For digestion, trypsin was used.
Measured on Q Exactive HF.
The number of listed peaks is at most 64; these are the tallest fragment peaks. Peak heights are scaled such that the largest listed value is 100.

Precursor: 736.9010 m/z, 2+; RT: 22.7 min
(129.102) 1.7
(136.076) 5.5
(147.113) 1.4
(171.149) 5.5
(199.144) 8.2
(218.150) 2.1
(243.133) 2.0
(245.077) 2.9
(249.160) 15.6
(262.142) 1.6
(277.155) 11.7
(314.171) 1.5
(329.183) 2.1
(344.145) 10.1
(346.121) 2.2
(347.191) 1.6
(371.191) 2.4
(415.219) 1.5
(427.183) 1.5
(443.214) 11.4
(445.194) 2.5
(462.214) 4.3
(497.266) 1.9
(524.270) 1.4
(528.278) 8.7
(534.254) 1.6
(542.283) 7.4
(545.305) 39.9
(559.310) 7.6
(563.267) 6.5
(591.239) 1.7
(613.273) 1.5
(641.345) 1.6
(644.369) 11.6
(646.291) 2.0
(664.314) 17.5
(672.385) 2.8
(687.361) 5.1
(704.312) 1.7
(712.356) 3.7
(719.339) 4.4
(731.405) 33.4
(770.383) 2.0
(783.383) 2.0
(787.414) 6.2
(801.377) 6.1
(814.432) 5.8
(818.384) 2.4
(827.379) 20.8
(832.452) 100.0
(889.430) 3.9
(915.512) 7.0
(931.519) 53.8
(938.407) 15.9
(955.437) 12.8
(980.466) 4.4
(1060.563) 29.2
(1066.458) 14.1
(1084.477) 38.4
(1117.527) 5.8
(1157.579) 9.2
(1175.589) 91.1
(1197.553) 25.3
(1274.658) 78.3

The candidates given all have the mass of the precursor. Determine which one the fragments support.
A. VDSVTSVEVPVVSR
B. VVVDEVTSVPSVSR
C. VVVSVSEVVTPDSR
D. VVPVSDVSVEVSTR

B, peptide VVVDEVTSVPSVSR.

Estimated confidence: almost certain
Annotated peaks: y8 at 832.452, y11 at 1175.589, y12 at 1274.658, y9 at 931.519, y5 at 545.305, y7 at 731.405, y10 at 1060.563, y6 at 644.369, internal VVDE at 443.214, internal VDE at 344.145, y11-H2O at 1157.579, y5-NH3 at 528.278, b2 at 199.144, b5 at 542.283, a2 at 171.149, y13++ at 687.361, internal DE at 245.077, internal DEVT at 445.194, internal SVPS at 371.191, b6 at 641.345, internal VVD at 314.171, b5-H2O at 524.270